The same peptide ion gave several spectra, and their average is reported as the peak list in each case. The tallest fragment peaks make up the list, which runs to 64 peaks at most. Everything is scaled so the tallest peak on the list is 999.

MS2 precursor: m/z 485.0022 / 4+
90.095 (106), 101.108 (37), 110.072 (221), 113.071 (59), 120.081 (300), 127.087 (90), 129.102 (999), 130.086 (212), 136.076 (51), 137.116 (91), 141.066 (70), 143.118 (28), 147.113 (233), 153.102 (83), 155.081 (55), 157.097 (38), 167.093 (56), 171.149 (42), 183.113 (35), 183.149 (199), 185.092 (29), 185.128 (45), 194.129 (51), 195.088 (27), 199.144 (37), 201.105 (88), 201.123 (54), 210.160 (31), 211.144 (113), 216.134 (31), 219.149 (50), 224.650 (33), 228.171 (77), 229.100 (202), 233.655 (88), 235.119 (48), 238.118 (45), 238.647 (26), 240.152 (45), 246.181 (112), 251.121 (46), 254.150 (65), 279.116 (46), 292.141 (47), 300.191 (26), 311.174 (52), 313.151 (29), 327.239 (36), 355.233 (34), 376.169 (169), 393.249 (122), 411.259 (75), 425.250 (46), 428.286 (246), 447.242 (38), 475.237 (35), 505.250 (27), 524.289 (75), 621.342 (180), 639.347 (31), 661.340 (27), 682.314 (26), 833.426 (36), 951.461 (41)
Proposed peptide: KVVM(ox)T(ac)GPSKDNTPMFVK (secure)
Molecular formula: C85H141N21O26S2
Cleavages seen: 8 of 16
Protein: Glyceraldehyde-3-phosphate dehydrogenase A (gapA, P0A9B2)
Residues: 116-132
Assigned peaks: a1 at 101.108, imm F at 120.081, y1-H2O at 129.102, y1-NH3 at 130.086, y1 at 147.113, b2-H2O at 210.160, b2-NH3 at 211.144, b2 at 228.171, y2 at 246.181, y5^2 at 311.174, int NTP at 313.151, b3 at 327.239, int PMF at 376.169, y3 at 393.249, int PMFV at 475.237, y4 at 524.289, y5 at 621.342, y8 at 951.461

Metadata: Sample organism: Escherichia coli. Fragmentation type: HCD.